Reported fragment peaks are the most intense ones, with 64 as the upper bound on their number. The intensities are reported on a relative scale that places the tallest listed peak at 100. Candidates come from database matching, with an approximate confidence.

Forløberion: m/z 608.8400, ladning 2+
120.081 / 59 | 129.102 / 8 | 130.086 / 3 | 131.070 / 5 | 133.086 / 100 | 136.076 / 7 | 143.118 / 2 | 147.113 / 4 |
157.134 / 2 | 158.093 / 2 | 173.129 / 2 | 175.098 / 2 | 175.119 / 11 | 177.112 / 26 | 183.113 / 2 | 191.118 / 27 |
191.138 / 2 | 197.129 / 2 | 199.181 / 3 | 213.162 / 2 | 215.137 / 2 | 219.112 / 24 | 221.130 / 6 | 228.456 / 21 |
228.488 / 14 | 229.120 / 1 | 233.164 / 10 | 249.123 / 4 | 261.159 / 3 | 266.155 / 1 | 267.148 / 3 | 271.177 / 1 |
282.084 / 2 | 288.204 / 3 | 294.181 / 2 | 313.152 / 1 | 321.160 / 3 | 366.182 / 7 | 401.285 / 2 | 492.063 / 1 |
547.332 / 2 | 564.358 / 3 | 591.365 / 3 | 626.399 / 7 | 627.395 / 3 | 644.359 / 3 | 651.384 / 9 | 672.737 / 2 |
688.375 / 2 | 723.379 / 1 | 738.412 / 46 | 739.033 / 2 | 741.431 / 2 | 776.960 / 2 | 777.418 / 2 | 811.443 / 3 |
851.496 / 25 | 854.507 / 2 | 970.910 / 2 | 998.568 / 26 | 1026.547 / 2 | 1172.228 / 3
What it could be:
* AFFLSSYLIR [99%]
Modifications: none
Chemical formula: C60H89N13O14
Calculated monoisotopic mass: 1215.6652 Da
Matched intensity: 51%
Protein: Zinc finger protein 623 (ZNF623, O75123)
Position in protein: 383-392
Protein's organism: Homo sapiens
Neutral mass: 1215.665 Da
Order not fixed by the main ion series: A1-F2
Fragment ions:
120.081 / 59 (immonium F) | 129.102 / 8 (none) | 130.086 / 3 (none) | 131.070 / 5 (none) | 133.086 / 100 (none) | 136.076 / 7 (immonium Y) | 143.118 / 2 (none) | 147.113 / 4 (none) |
157.134 / 2 (none) | 158.093 / 2 (y1-NH3) | 173.129 / 2 (none) | 175.098 / 2 (none) | 175.119 / 11 (y1) | 177.112 / 26 (none) | 183.113 / 2 (none) | 191.118 / 27 (a2) |
191.138 / 2 (none) | 197.129 / 2 (none) | 199.181 / 3 (none) | 213.162 / 2 (none) | 215.137 / 2 (none) | 219.112 / 24 (b2) | 221.130 / 6 (none) | 228.456 / 21 (none) |
228.488 / 14 (none) | 229.120 / 1 (none) | 233.164 / 10 (FL-CO internal) | 249.123 / 4 (none) | 261.159 / 3 (FL internal) | 266.155 / 1 (none) | 267.148 / 3 (none) | 271.177 / 1 (y2-NH3) |
282.084 / 2 (none) | 288.204 / 3 (y2) | 294.181 / 2 (none) | 313.152 / 1 (none) | 321.160 / 3 (none) | 366.182 / 7 (b3) | 401.285 / 2 (y3) | 492.063 / 1 (none) |
547.332 / 2 (y4-NH3) | 564.358 / 3 (y4) | 591.365 / 3 (none) | 626.399 / 7 (none) | 627.395 / 3 (none) | 644.359 / 3 (none) | 651.384 / 9 (y5) | 672.737 / 2 (none) |
688.375 / 2 (none) | 723.379 / 1 (none) | 738.412 / 46 (y6) | 739.033 / 2 (none) | 741.431 / 2 (none) | 776.960 / 2 (none) | 777.418 / 2 (none) | 811.443 / 3 (none) |
851.496 / 25 (y7) | 854.507 / 2 (none) | 970.910 / 2 (none) | 998.568 / 26 (y8) | 1026.547 / 2 (none) | 1172.228 / 3 (none)

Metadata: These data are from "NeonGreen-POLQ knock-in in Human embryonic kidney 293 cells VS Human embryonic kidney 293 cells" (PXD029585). The sample comes from Homo sapiens. Nuclear extracts (5 mg) immunoprecipitated with mNeonGreen-Trap magnetic agarose beads, on-bead trypsin/LysC digestion, C18 StageTip desalting; label-free nanoLC-MS/MS on Orbitrap Exploris 480. Conditions of this sample: strain: HEK-293T; material: nuclear extract; extract: mNeonGreen-Trap immunoprecipitation. Digestion was done with trypsin. Fragmentation: HCD; instrument: Orbitrap Exploris 480.